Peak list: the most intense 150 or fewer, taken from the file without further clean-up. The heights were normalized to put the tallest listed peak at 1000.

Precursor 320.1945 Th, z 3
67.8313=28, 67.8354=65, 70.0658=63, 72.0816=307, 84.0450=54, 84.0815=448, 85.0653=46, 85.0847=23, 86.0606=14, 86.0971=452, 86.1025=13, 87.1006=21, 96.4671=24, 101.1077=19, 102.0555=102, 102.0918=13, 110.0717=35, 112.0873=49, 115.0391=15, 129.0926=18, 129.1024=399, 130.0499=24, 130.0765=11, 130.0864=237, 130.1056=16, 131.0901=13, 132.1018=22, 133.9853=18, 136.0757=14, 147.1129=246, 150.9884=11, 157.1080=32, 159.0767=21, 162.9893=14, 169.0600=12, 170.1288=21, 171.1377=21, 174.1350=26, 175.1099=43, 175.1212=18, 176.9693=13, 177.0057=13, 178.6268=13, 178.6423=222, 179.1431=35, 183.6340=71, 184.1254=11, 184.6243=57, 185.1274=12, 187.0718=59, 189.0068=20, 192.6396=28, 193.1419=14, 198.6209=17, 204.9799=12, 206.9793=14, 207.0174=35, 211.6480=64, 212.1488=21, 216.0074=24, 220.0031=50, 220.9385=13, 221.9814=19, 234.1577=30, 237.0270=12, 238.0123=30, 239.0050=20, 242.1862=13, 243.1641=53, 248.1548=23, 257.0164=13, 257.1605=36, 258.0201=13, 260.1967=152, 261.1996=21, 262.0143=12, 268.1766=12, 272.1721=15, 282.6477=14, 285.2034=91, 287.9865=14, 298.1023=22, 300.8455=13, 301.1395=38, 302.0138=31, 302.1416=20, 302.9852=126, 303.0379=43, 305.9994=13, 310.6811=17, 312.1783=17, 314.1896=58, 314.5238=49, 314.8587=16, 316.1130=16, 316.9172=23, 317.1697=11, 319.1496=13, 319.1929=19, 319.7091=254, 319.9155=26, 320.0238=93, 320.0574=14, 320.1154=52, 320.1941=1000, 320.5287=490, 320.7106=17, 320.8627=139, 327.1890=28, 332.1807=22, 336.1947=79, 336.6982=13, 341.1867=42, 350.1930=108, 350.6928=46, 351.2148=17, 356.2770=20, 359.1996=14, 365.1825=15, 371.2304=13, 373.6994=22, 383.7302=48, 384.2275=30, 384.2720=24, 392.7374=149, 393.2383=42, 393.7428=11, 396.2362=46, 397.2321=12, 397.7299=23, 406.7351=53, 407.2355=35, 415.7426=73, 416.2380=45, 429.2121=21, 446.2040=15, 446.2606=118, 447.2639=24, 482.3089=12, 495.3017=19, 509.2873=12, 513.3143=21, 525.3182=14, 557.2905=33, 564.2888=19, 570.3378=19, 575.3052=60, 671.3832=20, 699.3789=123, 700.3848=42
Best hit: RKVEGELK 99%
PTMs: none | Molecular formula: C41H75N13O13 | Calculated monoisotopic mass: 957.5607 Da | Explained intensity: 64% | Bond coverage: 6 of 7 | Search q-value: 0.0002 | Neutral mass: 957.562 Da | Order not shown by the fragments: R1-K2
Fragment annotation:
320.1941,precursor^3+
320.5287,precursor^3+ isotope
86.0971,imm. L/I
84.0815,imm. K-NH3
129.1024,y1-H2O
72.0816,imm. V
147.1129,y1
130.0864,y1-NH3
260.1967,y2
320.8627,precursor^3+ 2nd isotope
699.3789,b6
446.2606,y4
350.1930,b6^2+
102.0555,imm. E
285.2034,b2
183.6340,b3-H2O^2+
575.3052,y5
187.0718,internal EG
314.1896,precursor-H2O^3+
84.0450,imm. E-H2O
406.7351,b7^2+
314.5238,precursor-H2O^3+ isotope
112.0873,imm. R-NH3
350.6928,b6^2+ isotope
341.1867,b6-H2O^2+
700.3848,b6 isotope
257.1605,b4^2+
407.2355,b7^2+ isotope
557.2905,y5-H2O
192.6396,b3^2+
447.2639,y4 isotope
384.2720,b3
85.0847,imm. K-NH3 isotope
248.1548,b4-H2O^2+
397.7299,b7-H2O^2+
298.1023,internal EGE-H2O
87.1006,imm. L/I isotope
159.0767,internal EG-CO
261.1996,y2 isotope
513.3143,b4
356.2770,a3
671.3832,a6
101.1077,imm. K
495.3017,b4-H2O
570.3378,b5
316.1130,internal EGE
314.8587,precursor-H2O^3+ 2nd isotope
193.1419,b3^2+ isotope
131.0901,y1-NH3 isotope
371.2304,y3-H2O
242.1862,y2-H2O
268.1766,b2-NH3
169.0600,internal EG-H2O
184.1254,b3-NH3^2+

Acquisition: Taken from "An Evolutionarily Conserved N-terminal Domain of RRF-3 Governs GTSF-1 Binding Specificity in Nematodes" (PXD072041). Species in the dataset: Caenorhabditis briggsae and Pristionchus pacificus. Experimental condition: material: whole animals (gravid adults); genotype: wild type; treatment: IgG control (rabbit IgG); time: adult; extract: immunoprecipitation. The protease here was trypsin. Note that the data were acquired on Q Exactive Plus with HCD fragmentation.